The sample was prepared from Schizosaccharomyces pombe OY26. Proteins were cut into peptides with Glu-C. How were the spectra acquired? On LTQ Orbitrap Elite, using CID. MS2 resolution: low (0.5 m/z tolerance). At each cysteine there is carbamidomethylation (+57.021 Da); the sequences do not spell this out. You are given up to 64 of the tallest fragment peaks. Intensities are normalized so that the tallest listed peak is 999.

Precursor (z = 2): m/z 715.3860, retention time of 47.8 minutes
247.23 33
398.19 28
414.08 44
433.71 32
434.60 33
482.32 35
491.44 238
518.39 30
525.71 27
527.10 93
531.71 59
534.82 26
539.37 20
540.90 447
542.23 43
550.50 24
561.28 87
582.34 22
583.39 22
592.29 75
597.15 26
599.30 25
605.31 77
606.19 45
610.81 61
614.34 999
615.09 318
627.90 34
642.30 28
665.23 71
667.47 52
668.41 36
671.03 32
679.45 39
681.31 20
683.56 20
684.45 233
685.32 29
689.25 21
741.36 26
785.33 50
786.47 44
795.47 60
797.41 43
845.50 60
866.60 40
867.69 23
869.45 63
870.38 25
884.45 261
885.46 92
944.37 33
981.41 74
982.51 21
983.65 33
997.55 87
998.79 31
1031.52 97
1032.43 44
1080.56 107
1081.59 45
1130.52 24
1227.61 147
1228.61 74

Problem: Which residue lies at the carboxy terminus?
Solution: Residue: glutamate (E).

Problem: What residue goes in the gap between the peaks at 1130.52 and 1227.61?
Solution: Gap: 97.09 | Match: proline (P) | Residue mass: 97.05

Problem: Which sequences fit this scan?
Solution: TTPVSVRGAKADVE
Confidence in the match: 0.99
Alternatives: none close

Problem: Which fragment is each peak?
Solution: 247.23: y2; 561.28: y5; 614.34: y12++; 689.25: y7; 741.36: b7; 845.50: y8; 869.45: b9; 870.38: b9 iso1; 997.55: b10; 1031.52: y10; 1032.43: y10 iso1; 1130.52: y11; 1227.61: y12; 1228.61: y12 iso1